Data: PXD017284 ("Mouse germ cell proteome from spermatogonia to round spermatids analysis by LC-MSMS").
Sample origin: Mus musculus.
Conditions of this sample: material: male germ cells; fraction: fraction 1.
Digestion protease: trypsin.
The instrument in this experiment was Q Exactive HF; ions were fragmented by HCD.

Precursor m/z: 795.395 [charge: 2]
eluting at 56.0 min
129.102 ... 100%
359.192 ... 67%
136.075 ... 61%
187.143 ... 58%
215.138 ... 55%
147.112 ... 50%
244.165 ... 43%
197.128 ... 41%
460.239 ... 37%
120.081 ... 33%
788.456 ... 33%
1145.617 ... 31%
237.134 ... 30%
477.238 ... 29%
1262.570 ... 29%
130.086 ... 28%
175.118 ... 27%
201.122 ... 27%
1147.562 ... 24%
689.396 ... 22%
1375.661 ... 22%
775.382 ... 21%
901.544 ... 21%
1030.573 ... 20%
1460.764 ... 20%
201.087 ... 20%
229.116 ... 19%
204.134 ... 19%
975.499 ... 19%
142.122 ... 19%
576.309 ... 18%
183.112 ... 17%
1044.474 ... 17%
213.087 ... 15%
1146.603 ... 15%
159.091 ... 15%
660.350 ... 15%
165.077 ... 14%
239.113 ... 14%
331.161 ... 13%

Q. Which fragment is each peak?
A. 129.102: y1-H2O, 359.192: y3, 187.143: a2, 215.138: b2, 147.112: y1, 197.128: b2-H2O, 460.239: y4, 1262.570: y12, 130.086: y1-NH3, 1375.661: y13, 775.382: y7, 975.499: y9, 660.350: y6

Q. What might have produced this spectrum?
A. LTLDGDTVDSITPDK, 99%

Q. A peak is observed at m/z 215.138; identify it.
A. What appears at m/z 215.138 is b2, namely the first 2 residues (LT), charge 1+.

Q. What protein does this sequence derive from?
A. Phospholipase DDHD1 (Ddhd1, Q80YA3), residues 108 to 122.